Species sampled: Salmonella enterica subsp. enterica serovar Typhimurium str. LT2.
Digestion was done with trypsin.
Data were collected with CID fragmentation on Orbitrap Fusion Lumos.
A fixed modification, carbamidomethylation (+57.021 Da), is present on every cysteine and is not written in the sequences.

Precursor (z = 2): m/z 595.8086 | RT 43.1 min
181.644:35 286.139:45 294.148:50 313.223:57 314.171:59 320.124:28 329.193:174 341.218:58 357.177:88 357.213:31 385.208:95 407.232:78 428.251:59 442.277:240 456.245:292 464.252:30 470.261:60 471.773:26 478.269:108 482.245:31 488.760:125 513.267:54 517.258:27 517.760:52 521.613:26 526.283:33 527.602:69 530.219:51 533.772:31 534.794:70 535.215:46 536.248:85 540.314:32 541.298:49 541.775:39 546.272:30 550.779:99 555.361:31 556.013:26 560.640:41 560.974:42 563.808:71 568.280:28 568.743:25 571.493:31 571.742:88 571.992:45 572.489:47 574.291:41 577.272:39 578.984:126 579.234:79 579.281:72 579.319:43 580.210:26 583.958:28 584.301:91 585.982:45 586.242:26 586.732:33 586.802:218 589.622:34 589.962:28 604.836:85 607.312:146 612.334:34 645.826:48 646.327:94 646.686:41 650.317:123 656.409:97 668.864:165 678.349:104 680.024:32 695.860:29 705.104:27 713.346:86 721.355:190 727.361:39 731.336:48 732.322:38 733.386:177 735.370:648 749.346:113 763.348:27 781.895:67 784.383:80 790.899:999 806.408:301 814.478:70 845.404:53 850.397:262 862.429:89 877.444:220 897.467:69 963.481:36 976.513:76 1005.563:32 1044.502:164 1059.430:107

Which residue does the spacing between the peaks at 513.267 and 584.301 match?
The difference is 71.034, which corresponds to alanine (A), residue mass 71.037.

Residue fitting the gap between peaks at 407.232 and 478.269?
Gap: 71.037 | Match: alanine (A) | Residue mass: 71.037

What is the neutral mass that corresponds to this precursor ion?
Neutral mass = 2 × (m/z − 1.00728) = 1189.603 Da.

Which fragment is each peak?
| m/z | ion |
|---|---|
| 294.148 | y2 +M(ox)K |
| 407.232 | y3 +I |
| 478.269 | y4 +A |
| 607.312 | y5 +E |
| 678.349 | y6 +A |
| 735.370 | y7 +G |
| 806.408 | y8 +A |
| 877.444 | y9 +A |
| 976.513 | y10 +V |
| 488.760 | y10++ |
| 546.272 | y11++ +D |
| 314.171 | b3 +VDV |
| 385.208 | b4 +A |
| 456.245 | b5 +A |
| 513.267 | b6 +G |
| 584.301 | b7 +A |
| 713.346 | b8 +E |
| 784.383 | b9 +A |
| 897.467 | b10 +I |
| 1044.502 | b11 +M(ox) |
| 357.213 | a4 |
| 428.251 | a5 |
| 563.808 | precursor-CH4SO++ |
| 586.802 | precursor-H2O++ |
| 286.139 | int. DVA |
| 357.177 | int. DVAA |

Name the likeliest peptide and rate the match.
{"VDVAAGAEAIM(ox)K": "99%"}

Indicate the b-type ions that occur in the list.
b3, b4, b5, b6, b7, b8, b9, b10 and b11.

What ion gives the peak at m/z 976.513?
At m/z 976.513 the ion is y10, which denotes the last 10 residues (VAAGAEAIMK), charge 1+.

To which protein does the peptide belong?
Propanediol dehydratase-reactivating factor large subunit (pduG, O31043, Salmonella typhimurium), residues 275 to 286; number of other genes with the same peptide: 14.